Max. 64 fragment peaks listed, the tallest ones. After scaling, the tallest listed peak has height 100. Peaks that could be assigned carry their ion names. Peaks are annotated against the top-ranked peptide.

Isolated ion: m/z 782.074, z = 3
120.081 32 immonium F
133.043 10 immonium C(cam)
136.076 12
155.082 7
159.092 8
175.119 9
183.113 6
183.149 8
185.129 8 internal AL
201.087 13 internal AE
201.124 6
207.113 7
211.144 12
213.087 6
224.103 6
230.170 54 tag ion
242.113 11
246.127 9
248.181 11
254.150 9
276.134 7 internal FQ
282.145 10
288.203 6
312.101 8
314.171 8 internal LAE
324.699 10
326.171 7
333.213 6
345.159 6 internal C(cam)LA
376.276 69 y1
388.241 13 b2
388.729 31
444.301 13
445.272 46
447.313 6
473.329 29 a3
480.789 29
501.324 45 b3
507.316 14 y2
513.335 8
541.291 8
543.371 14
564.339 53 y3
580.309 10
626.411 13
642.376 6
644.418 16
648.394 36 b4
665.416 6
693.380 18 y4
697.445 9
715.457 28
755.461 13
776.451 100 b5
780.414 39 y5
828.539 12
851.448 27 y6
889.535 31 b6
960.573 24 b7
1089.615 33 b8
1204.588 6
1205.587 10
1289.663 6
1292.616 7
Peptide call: (tmt)-SALFQLAEMC(cam)LASEGMK(tmt)
Reliability: 0.99
Other contenders: none
Elemental formula: C96[13C]8H172N22[15N]2O30S3; Intensity explained: 59%; Bonds covered: 13 of 16; Order not shown by the fragments: S1-A2, M9-L11

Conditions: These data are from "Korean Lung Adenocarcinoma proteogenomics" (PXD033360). Organism of origin: Homo sapiens. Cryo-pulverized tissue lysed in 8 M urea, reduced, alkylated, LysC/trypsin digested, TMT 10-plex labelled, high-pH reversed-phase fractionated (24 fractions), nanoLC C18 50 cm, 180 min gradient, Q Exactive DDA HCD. Experimental condition: material: lung tissue; clinical group: never-smoker lung adenocarcinoma without EGFR or ALK alteration; extract: tryptic peptides, high-pH reversed-phase fraction, global proteome; fraction: 19. Enzymatic digestion was performed using trypsin. Spectra were acquired by HCD fragmentation; the instrument was Q Exactive.